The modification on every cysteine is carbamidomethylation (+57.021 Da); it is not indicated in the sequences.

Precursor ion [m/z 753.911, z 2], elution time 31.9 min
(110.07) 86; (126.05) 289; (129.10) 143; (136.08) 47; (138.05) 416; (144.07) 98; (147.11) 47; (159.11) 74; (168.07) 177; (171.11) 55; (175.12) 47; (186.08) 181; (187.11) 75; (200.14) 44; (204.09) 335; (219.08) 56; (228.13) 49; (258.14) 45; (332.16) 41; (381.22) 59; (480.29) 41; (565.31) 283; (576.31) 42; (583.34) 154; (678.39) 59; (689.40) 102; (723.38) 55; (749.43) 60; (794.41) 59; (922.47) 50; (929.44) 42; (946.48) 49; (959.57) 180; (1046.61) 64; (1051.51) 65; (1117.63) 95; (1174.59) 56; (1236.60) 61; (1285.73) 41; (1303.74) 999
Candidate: SVASPLALPSPHK + O-linked sugar of composition HexNAc1 (+203.079 Da) (site open) (90%)
Neutral mass: 1505.807 Da
Fragment assignments: 147.11: y1, 381.22: y3, 565.31: y5, 678.39: y6, 749.43: y7, 959.57: y9, 480.29: y9++, 1046.61: y10, 1117.63: y11, 187.11: b2, 258.14: b3, 129.10: y1-H2O, 159.11: a2, 138.05: HexNAc fragment, 144.07: HexNAc fragment, 168.07: HexNAc-2H2O, 186.08: HexNAc-H2O, 204.09: HexNAc, 1303.74: Y0, 171.11: int VA, 110.07: Imm-H

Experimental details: The sample derives from Homo sapiens. Recorded for this sample: material: right atrium biopsy; clinical group: mitral valve regurgitation; fraction: 10. The protease used was trypsin. Spectra were recorded on Q Exactive using HCD fragmentation.